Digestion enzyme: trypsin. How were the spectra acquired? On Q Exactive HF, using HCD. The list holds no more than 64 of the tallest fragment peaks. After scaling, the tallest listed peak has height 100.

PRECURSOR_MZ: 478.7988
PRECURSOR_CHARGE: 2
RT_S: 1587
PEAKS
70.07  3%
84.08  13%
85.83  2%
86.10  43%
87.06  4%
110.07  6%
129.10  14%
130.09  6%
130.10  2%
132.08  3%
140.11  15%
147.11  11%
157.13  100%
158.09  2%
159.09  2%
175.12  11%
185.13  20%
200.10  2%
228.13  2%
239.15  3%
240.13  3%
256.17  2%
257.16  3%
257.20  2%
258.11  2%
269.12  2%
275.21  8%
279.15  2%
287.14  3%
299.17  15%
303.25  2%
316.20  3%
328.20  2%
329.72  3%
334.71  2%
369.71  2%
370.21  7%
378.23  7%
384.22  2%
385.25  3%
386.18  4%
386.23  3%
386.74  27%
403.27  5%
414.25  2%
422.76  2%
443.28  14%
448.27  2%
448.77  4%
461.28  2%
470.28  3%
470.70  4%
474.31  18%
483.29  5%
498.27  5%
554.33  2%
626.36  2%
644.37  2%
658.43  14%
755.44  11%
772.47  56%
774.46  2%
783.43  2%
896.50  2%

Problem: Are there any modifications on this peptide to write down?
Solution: The answer is yes: propionylation on K4.

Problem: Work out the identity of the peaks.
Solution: 147.11 = y1 +K; 275.21 = y2 +K; 403.27 = y3 +Q; 474.31 = y4 +A; 658.43 = y5 +K(+56.03); 329.72 = y5(2+); 772.47 = y6 +N; 386.74 = y6(2+); 443.28 = y7(2+) +I; 185.13 = b2 +AI; 299.17 = b3 +N; 483.29 = b4 +K(+56.03); 554.33 = b5 +A; 129.10 = y1-18; 130.09 = y1-17; 257.20 = y2-18; 385.25 = y3-18; 755.44 = y6-17; 378.23 = y6-17(2+); 157.13 = a2; 200.10 = int. AQ; 228.13 = int. IN; 256.17 = int. K(+56.03)A; 257.16 = int. QK; 328.20 = int. AQK; 370.21 = int. NK(+56.03)A; 384.22 = int. K(+56.03)AQ; 498.27 = int. NK(+56.03)AQ; 84.08 = immonium K-17; 86.10 = immonium L/I; 87.06 = immonium N

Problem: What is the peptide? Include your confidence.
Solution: AINK(+56.03)AQKK 90%